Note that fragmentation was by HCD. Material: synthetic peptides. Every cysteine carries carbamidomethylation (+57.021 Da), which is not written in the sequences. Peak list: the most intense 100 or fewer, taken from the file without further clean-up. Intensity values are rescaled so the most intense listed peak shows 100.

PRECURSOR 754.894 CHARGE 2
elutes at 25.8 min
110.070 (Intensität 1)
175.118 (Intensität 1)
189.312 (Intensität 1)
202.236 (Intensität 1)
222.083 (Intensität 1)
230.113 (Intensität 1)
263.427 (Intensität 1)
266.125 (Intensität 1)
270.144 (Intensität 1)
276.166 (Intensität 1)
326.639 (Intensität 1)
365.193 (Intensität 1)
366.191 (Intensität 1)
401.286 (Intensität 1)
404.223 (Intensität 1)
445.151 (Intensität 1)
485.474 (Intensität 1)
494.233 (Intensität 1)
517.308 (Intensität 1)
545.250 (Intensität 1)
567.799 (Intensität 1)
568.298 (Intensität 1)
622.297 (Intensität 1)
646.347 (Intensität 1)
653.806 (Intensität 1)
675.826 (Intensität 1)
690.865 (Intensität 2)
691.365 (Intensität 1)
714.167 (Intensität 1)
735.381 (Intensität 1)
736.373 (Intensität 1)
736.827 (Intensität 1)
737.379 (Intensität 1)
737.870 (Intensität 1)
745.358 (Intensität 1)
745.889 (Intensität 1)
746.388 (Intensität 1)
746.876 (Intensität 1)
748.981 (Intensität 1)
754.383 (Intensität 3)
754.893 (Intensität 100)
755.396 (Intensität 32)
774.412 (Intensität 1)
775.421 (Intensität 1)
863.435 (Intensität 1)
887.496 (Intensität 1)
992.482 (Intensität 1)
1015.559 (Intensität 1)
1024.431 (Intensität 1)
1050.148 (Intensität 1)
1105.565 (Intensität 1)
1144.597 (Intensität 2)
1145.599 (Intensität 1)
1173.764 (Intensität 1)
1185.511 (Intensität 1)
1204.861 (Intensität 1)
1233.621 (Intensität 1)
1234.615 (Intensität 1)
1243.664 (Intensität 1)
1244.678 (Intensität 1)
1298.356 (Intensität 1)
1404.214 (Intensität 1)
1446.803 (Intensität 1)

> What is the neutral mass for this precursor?
1507.773 Da, from (m/z − 1.00728) × 2.

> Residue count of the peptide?
Its length is 13 residues.

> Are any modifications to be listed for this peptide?
No modifications to list.

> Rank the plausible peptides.
GAHVEQLQELQTR
P(correct): 0.99
Lower-ranked matches: none

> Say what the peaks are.
754.893 → p++
755.396 → p++ isotope
690.865 → y11++
1144.597 → y9
746.388 → p-NH3++
745.889 → p-H2O++
365.193 → b4
1243.664 → y10
266.125 → b3
774.412 → y6
735.381 → b7
1015.559 → y8
691.365 → y11++ isotope
494.233 → b5
622.297 → b6
887.496 → y7
404.223 → y3
646.347 → y5
863.435 → b8
276.166 → y2
992.482 → b9
1233.621 → b11
1105.565 → b10
517.308 → y4
1145.599 → y9 isotope
1244.678 → y10 isotope
1234.615 → b11 isotope
775.421 → y6 isotope
175.118 → y1
110.070 → H immonium
230.113 → int(QT)

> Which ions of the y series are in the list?
y1, y2, y3, y4, y5, y6, y7, y8, y9, y10 and y11.